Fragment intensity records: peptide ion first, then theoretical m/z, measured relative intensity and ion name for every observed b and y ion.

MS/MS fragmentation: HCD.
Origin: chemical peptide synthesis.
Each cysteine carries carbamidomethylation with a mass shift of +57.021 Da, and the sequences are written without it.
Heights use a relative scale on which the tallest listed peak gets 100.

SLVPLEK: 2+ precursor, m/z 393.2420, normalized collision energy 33
486.292 / 100 "y4+"
201.123 / 77 "b2+"
585.361 / 49 "y5+"
276.155 / 28 "y2+"
389.239 / 13 "y3+"
243.650 / 8 "y4++"
147.113 / 7 "y1+"
300.192 / 4 "b3+"
293.184 / 2 "y5++"
698.445 / 1 "y6+"

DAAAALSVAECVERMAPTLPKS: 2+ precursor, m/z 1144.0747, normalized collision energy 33
331.198 / 100 "y3+"
400.183 / 59 "b5+"
329.146 / 52 "b4+"
642.382 / 40 "y6+"
258.108 / 37 "b3+"
513.267 / 22 "b6+"
722.348 / 14 "b14++"
444.282 / 13 "y4+"
187.071 / 12 "b2+"
887.945 / 11 "y16++"
600.299 / 10 "b7+"
234.145 / 9 "y2+"
980.006 / 8 "y18++"
1000.561 / 8 "y9+"
1645.767 / 8 "b16+"
770.404 / 6 "b9+"
823.387 / 6 "b16++"
1086.561 / 6 "y21++"
1015.524 / 6 "y19++"
944.487 / 6 "y17++"
713.419 / 6 "y7+"
1517.745 / 5 "y13+"
1129.603 / 5 "y10+"
694.855 / 4 "y12++"

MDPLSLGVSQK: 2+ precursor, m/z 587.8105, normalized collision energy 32
718.409 / 100 "y7+"
464.777 / 77 "y9++"
928.546 / 41 "y9+"
518.293 / 33 "y5+"
831.493 / 29 "y8+"
631.377 / 23 "y6+"
362.203 / 23 "y3+"
247.075 / 22 "b2+"
1043.573 / 7 "y10+"
344.127 / 7 "b3+"
275.171 / 5 "y2+"
457.212 / 1 "b4+"
544.244 / 1 "b5+"

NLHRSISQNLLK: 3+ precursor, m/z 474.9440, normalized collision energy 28
598.349 / 100 "y10++"
525.776 / 40 "b9++"
582.318 / 17 "b10++"
468.754 / 15 "b8++"
147.113 / 15 "y1+"
529.819 / 12 "y9++"
702.414 / 11 "y6+"
654.891 / 10 "y11++"
228.134 / 6 "b2+"
260.197 / 6 "y2+"
304.667 / 5 "b5++"
361.209 / 4 "b6++"
487.324 / 3 "y4+"
638.860 / 2 "b11++"
936.501 / 2 "b8+"
608.326 / 2 "b5+"
1050.544 / 2 "b9+"
261.151 / 2 "b4++"
615.382 / 2 "y5+"
365.193 / 2 "b3+"
404.725 / 2 "b7++"
902.531 / 2 "y8+"
373.281 / 1 "y3+"
521.294 / 1 "b4+"
721.410 / 1 "b6+"
1163.628 / 1 "b10+"
351.711 / 1 "y6++"
815.499 / 1 "y7+"
808.442 / 1 "b7+"
187.144 / 1 "y3++"
308.195 / 1 "y5++"

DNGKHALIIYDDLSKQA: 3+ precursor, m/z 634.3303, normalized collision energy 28
425.233 / 100 "b8++"
939.442 / 86 "y8+"
849.458 / 73 "b8+"
776.378 / 62 "y7+"
481.775 / 61 "b9++"
736.374 / 55 "b7+"
368.690 / 43 "b7++"
433.241 / 34 "y4+"
661.352 / 32 "y6+"
678.333 / 31 "b12++"
1052.526 / 28 "y9+"
962.542 / 26 "b9+"
620.820 / 23 "b11++"
842.439 / 21 "b15++"
563.306 / 21 "b10++"
346.208 / 19 "y3+"
218.114 / 18 "y2+"
623.290 / 18 "b6+"
470.225 / 15 "y8++"
778.391 / 14 "b14++"
546.325 / 14 "y5+"
230.077 / 10 "b2+"
734.875 / 9 "b13++"
312.148 / 9 "b6++"
526.767 / 8 "y9++"
906.468 / 6 "b16++"
1165.610 / 6 "y10+"
836.457 / 5 "y15++"
743.899 / 2 "y13++"
1125.605 / 2 "b10+"
552.253 / 2 "b5+"
1355.659 / 2 "b12+"
1468.743 / 2 "b13+"
583.309 / 1 "y10++"
1240.632 / 1 "b11+"